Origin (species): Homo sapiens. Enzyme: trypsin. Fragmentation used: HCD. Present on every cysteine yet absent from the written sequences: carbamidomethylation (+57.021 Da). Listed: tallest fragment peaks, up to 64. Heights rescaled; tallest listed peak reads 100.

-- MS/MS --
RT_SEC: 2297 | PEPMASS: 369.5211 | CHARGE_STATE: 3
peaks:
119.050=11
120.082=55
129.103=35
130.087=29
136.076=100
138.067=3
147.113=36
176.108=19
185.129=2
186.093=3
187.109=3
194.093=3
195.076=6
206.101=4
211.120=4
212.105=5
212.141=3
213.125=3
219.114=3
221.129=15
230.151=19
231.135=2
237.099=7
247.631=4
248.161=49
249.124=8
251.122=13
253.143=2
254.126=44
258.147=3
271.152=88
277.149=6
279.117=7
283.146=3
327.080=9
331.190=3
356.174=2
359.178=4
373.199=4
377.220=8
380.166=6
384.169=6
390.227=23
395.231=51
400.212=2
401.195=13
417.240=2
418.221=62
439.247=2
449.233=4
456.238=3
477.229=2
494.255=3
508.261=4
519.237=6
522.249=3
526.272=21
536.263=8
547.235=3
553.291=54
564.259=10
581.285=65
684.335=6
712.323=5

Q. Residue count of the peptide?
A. 8 residues long.

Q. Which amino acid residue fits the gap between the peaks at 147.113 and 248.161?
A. The interval measures 101.048 and matches threonine (T), residue mass 101.048.

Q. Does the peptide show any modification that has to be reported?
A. None to report.

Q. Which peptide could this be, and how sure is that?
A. NRFYMFTK
Confidence: 99%

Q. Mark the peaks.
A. imm. F = 120.08 | y1-H2O = 129.10 | y1-NH3 = 130.09 | imm. Y = 136.08 | y1 = 147.11 | internal FT-CO = 221.13 | y2-H2O = 230.15 | y2-NH3 = 231.14 | y2 = 248.16 | internal FT = 249.12 | internal MF-CO = 251.12 | b2-H2O = 253.14 | b2-NH3 = 254.13 | b2 = 271.15 | internal MF = 279.12 | y3-H2O = 377.22 | internal MFT = 380.17 | a3 = 390.23 | y3 = 395.23 | b3-H2O = 400.21 | b3-NH3 = 401.20 | b3 = 418.22 | y4-H2O = 508.26 | y4 = 526.27 | a4 = 553.29 | b4-NH3 = 564.26 | b4 = 581.29 | a5 = 684.34 | b5 = 712.32